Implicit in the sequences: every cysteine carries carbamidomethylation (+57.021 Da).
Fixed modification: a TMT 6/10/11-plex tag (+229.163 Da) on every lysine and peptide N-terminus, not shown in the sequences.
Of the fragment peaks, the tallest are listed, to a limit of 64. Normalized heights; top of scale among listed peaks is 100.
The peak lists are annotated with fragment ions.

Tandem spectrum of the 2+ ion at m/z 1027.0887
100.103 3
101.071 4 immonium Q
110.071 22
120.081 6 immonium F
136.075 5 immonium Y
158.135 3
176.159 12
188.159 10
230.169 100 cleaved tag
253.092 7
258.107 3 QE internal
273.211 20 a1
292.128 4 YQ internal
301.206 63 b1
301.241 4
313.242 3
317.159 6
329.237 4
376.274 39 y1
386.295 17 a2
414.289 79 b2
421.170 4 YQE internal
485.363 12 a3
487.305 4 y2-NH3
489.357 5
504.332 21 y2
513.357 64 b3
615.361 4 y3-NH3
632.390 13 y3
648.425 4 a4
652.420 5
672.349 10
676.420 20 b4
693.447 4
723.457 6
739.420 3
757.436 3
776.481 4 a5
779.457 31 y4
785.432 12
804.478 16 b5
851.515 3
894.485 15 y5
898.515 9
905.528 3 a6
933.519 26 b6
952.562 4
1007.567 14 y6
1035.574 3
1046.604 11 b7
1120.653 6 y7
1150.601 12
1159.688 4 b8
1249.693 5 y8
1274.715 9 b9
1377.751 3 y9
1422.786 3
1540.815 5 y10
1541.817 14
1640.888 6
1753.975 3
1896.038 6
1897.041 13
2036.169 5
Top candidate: ALVYQEILDFQQK (confident, 99%)
Elemental formula: C90[13C]8H155N19[15N]2O26 | Precursor error: -1.6 ppm | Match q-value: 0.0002 | Protein's organism: Nematostella vectensis | Stretches of unproven order: none

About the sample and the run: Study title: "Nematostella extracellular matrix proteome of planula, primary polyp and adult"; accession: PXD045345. Source organism: Nematostella vectensis. Recorded for this sample: material: decellularized mesoglea (extracellular matrix). Digested with trypsin. Instrument of acquisition: Q Exactive.